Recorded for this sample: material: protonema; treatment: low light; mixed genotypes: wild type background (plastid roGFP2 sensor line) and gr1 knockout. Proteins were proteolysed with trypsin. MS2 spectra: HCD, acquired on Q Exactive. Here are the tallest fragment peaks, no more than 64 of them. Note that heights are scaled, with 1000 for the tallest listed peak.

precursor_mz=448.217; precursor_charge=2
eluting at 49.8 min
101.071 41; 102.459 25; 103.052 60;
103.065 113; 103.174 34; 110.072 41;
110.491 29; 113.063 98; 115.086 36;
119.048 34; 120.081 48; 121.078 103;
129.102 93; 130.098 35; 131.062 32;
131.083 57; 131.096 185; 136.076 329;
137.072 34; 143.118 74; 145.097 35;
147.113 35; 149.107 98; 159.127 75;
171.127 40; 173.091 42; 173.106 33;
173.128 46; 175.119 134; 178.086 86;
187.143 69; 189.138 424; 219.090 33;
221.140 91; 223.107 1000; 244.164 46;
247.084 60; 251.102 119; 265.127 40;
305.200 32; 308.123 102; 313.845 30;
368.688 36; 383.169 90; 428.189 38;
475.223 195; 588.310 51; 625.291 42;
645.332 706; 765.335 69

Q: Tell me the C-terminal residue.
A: R, arginine.

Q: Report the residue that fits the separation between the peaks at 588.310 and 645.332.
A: It works out to 57.022, which fits glycine (G) (residue mass 57.021).

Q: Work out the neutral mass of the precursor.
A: First m/z − 1.00728, then × 2: 894.419 Da.

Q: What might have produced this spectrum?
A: SYGLGNER, 95%

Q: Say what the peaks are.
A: {"imm. Y": 136.076, "y1+": 175.119, "a2+": 223.107, "b2+": 251.102, "b3+": 308.123, "y4+": 475.223, "y5+": 588.310, "y6+": 645.332}

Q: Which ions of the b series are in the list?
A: b2 and b3.

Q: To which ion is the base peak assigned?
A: You are looking at a2+ at m/z 223.107, which corresponds to the first 2 residues (SY), charge 1+, minus CO.

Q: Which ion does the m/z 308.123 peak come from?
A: The peak at m/z 308.123 is assigned to b3+, which represents the first 3 residues (SYG), charge 1+.

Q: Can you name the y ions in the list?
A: y1, y4, y5 and y6.